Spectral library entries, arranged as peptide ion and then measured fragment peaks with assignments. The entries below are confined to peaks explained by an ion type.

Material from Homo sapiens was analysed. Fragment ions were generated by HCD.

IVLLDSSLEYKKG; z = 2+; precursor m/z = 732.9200
-----
136.076  0.15 <immonium Y>
173.128  0.07 <int(SL-CO)>
185.165  0.83 <a2>
186.124  0.10 <y2-H2O>
199.180  0.25 <int(LL-CO)>
201.123  0.09 <int(SL)>
213.160  1.00 <b2>
227.175  0.17 <int(LL)>
326.244  0.33 <b3>
332.229  0.21 <y3>
495.292  0.26 <y4>
570.300  0.06 <y10^2+>
624.335  0.16 <y5>
626.843  0.10 <y11^2+>
737.421  0.10 <y6>
824.452  0.12 <y7>
893.476  0.05 <y8-H2O>
911.485  0.32 <y8>
1026.510  0.59 <y9>
1139.594  0.39 <y10>
1252.678  0.34 <y11>
-----
ID confidence: 99%

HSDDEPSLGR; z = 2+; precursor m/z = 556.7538
-----
110.072  1.00 <immonium H>
158.093  0.02 <y1-NH3>
175.120  0.05 <y1>
197.104  0.03 <a2>
207.088  0.02 <b2-H2O>
215.114  0.03 <y2-NH3>
225.099  0.30 <b2>
232.142  0.02 <y2>
322.113  0.02 <b3-H2O>
432.255  0.02 <y4>
437.142  0.04 <b4-H2O>
455.153  0.11 <b4>
512.288  0.02 <y5-NH3>
529.311  0.63 <y5>
547.748  0.39 <p-H2O^2+>
584.196  0.04 <b5>
640.345  0.14 <y6-H2O>
658.354  0.45 <y6>
750.269  0.03 <b7-H2O>
773.378  0.20 <y7>
888.407  0.24 <y8>
957.421  0.08 <y9-H2O>
975.440  0.53 <y9>
-----
ID confidence: 99%

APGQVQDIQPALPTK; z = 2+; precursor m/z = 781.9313
-----
101.071  0.09 <immonium Q>
129.102  0.15 <y1-H2O>
130.086  0.10 <y1-NH3>
141.102  0.18 <a2>
147.113  0.23 <y1>
169.097  0.17 <b2>
171.113  0.06 <int(PT-CO)>
186.087  0.07 <int(GQ)>
199.108  0.07 <int(PT)>
226.119  0.06 <b3>
228.135  0.04 <int(QV)>
248.161  0.12 <y2>
283.140  0.24 <int(PGQ)>
326.185  0.06 <a4>
327.203  0.07 <y3-H2O>
345.213  1.00 <y3>
354.177  0.22 <b4>
382.209  0.10 <int(PGQV)>
425.251  0.10 <a5>
436.219  0.05 <b5-NH3>
453.246  0.13 <b5>
458.298  0.14 <y4>
510.268  0.05 <int(PGQVQ)>
581.306  0.06 <b6>
625.293  0.07 <int(PGQVQD)>
626.388  0.34 <y6>
696.330  0.07 <b7>
737.420  0.08 <y7-NH3>
746.414  0.19 <y14^2+>
754.449  0.06 <y7>
773.420  0.04 <p-NH3^2+>
809.418  0.08 <b8>
867.529  0.08 <y8>
937.475  0.16 <b9>
982.559  0.15 <y9>
1093.591  0.08 <y10-NH3>
1105.565  0.06 <b11>
1110.617  0.21 <y10>
1209.686  0.16 <y11>
1218.648  0.10 <b12>
1394.764  0.09 <y13>
-----
ID confidence: 99%

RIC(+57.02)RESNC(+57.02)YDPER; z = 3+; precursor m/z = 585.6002
-----
133.043  0.07 <immonium C(cam)>
136.076  0.05 <immonium Y>
175.119  0.18 <y1>
189.087  0.05 <int(ES-CO)>
199.071  0.10 <int(ES-H2O)>
202.083  0.02 <int(SN)>
217.082  0.03 <int(ES)>
227.103  0.02 <int(PE)>
275.081  0.04 <int(NC(+57.02))>
313.114  0.13 <int(ESN-H2O)>
331.125  0.02 <int(ESN)>
383.203  0.04 <y3-H2O>
384.188  0.05 <y3-NH3>
401.214  1.00 <y3>
420.171  0.04 <y6^2+>
439.128  0.02 <int(C(+57.02)YD)>
516.241  0.27 <y4>
679.304  0.23 <y5>
839.335  0.14 <y6>
953.376  0.08 <y7>
1040.407  0.02 <y8>
-----
ID confidence: 90%

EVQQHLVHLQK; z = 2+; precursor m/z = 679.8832
-----
110.072  0.04 <immonium H>
129.103  0.04 <y1-H2O>
147.113  0.07 <y1>
201.124  0.12 <a2>
211.109  0.04 <b2-H2O>
229.119  0.04 <b2>
242.151  0.02 <int(LQ)>
257.125  0.04 <int(QQ)>
257.161  0.04 <y2-H2O>
258.145  0.11 <y2-NH3>
275.172  0.23 <y2>
339.165  0.07 <b3-H2O>
357.178  0.04 <b3>
379.212  0.02 <int(QHL)>
388.257  0.22 <y3>
485.237  0.03 <b4>
525.316  0.26 <y4>
533.798  0.03 <b9-H2O^2+>
542.800  0.03 <b9^2+>
557.317  0.08 <y9-NH3^2+>
565.830  0.13 <y9^2+>
594.304  0.03 <a5>
597.824  0.04 <b10-H2O^2+>
598.317  0.07 <b10-NH3^2+>
604.287  0.07 <b5-H2O>
606.829  0.26 <b10^2+>
615.359  0.03 <y10^2+>
622.300  0.07 <b5>
624.384  0.13 <y5>
670.877  0.91 <p-H2O^2+>
671.377  1.00 <p-H2O^2+ isotope>
735.383  0.13 <b6>
737.465  0.16 <y6>
834.445  0.17 <b7>
874.528  0.21 <y7>
971.504  0.15 <b8>
1002.583  0.13 <y8>
1084.586  0.11 <b9>
1130.646  0.03 <y9>
-----
ID confidence: 99%